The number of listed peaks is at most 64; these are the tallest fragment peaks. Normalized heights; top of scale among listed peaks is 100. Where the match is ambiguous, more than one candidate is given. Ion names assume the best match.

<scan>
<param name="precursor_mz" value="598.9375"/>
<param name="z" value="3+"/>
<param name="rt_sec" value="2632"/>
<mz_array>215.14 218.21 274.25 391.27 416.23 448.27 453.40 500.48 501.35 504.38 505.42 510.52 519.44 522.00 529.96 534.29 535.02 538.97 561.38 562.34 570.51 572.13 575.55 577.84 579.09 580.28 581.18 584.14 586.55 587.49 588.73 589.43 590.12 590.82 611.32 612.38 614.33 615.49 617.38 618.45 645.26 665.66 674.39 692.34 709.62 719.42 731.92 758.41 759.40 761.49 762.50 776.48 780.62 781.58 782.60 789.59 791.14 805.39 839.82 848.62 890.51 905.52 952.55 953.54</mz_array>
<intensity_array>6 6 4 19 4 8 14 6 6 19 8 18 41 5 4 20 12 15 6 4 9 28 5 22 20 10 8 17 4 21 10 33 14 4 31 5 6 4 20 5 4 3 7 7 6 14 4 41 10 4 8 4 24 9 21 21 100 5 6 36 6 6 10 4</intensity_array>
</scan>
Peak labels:
218.21: y2+
448.27: y4+
611.32: y5+
758.41: y6+
905.52: y7+
453.40: y7++
538.97: y9++
645.26: y12++
709.62: y13++
791.14: y14++
848.62: y15++
215.14: b2+
719.42: b7+
776.48: b8+
890.51: b9+
519.44: b10++
674.39: b12++
731.92: b13++
789.59: b14++
780.62: b14-H2O++
510.52: y8++ or b10-H2O++
612.38: y5+ isotope
759.40: y6+ isotope
Top candidate: VDYKGGVGNM(ox)FYDDAK - 0.99
PTMs: oxidation on M10
Precursor mass error: -1.3 ppm
Bond coverage: 12 of 15
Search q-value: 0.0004
Observed mass: 1793.791 Da
Order not shown by the fragments: G5-V7, A15-K16

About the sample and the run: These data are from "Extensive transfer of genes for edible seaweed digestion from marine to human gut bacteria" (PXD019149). Sample: Bacteroides thetaiotaomicron. Experimental condition: strain: 3731. Protein digestion was performed with trypsin. MS instrument: LTQ Orbitrap Classic | fragmentation: CID. Fragment tolerance: 0.5 m/z.